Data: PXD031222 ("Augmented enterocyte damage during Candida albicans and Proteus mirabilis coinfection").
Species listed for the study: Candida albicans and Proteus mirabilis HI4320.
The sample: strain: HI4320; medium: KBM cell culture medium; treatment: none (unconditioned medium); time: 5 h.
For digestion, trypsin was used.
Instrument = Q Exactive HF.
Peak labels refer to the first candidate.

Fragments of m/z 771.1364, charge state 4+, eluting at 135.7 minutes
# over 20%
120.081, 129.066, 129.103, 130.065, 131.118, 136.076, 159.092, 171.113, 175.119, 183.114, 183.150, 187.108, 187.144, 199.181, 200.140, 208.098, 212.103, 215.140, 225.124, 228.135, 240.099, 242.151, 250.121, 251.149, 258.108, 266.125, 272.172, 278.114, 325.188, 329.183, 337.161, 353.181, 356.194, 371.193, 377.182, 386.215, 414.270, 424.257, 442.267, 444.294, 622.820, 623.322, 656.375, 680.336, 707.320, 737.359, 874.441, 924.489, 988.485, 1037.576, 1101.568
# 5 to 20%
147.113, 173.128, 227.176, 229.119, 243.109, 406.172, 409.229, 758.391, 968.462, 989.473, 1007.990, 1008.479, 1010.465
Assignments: 175.12 y1 +R; 386.22 y3 +PN; 758.39 y6 +SER; 622.82 y11 2+; 680.34 y12 2+ +D; 1007.99 y17 2+; 242.15 b2 +IQ; 356.19 b3 +N; 225.12 b2-NH3; 337.16 int. AQH; 377.18 int. NYV; 406.17 int. QNY; 136.08 immonium Y; 159.09 immonium W; 623.32 y11 2+ isotope
Proposed peptides:
1. IQNYVAQHINNQWIDSLTANSERPNR - 90%
PTMs: none; Theoretical neutral mass: 3080.5176 Da; Explained intensity: 27%; Bonds covered: 8 of 25; Source protein: Phosphate acetyltransferase (pta, B4EZE0); Species: Proteus mirabilis; Neutral mass: 3080.516 Da